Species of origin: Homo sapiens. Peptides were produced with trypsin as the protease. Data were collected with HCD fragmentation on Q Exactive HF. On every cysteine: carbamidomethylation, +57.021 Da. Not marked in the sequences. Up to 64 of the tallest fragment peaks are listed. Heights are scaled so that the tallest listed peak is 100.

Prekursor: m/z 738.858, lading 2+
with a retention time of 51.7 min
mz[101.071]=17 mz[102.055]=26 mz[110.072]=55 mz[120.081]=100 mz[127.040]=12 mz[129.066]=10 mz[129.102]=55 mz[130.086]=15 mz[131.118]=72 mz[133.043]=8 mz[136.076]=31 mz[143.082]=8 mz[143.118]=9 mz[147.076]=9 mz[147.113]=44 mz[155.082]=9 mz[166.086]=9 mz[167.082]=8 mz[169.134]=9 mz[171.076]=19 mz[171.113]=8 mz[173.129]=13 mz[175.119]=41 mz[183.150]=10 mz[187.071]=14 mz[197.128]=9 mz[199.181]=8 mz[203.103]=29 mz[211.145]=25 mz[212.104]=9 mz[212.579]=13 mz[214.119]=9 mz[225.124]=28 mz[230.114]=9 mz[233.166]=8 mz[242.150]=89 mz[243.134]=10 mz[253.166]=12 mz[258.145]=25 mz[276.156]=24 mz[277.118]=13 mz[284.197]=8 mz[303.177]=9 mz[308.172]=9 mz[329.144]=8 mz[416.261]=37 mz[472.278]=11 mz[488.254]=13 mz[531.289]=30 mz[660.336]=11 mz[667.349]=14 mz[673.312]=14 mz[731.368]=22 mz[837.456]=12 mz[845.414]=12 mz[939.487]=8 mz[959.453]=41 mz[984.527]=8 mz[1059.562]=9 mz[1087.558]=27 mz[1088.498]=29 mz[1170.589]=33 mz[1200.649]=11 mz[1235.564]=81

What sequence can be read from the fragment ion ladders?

Precursor m/z 738.858, charge 2+, neutral mass 1475.701 Da.

y series read C-terminus first; origin at water plus a proton (19.018):
y1 175.119: +156.101 = R
y2 303.177: +128.058 = Q
y3 416.261: +113.084 = L/I
y4 531.289: +115.028 = D
y5 660.336: +129.047 = E
y6 731.368: +71.032 = A
y7 845.414: +114.046 = N
y8 959.453: +114.039 = N
y9 1088.498: +129.045 = E
y10 1235.564: +147.066 = F
MH+ exceeds the last y ion by 241.14, corresponding to maybe L/I + Q; order not shown

Partial sequence: {241.14}FENNAEDLQR. L = Leu or Ile.

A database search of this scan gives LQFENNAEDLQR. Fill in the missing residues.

LQ accounts for the 241.14 gap (calc. 241.143).
Whole peptide: calculated 1475.700 Da, measured 1475.701.

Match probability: 0.99
Fragment annotation:
y1	175.12
y2	303.18
y3	416.26
y4	531.29
y5	660.34
y6	731.37
y7	845.41
y8	959.45
y9	1088.50
y10	1235.56
b2	242.15
y11-H2O++	673.31
b2-NH3	225.12
Imm-Q	101.07
Imm-E	102.06
Imm-F	120.08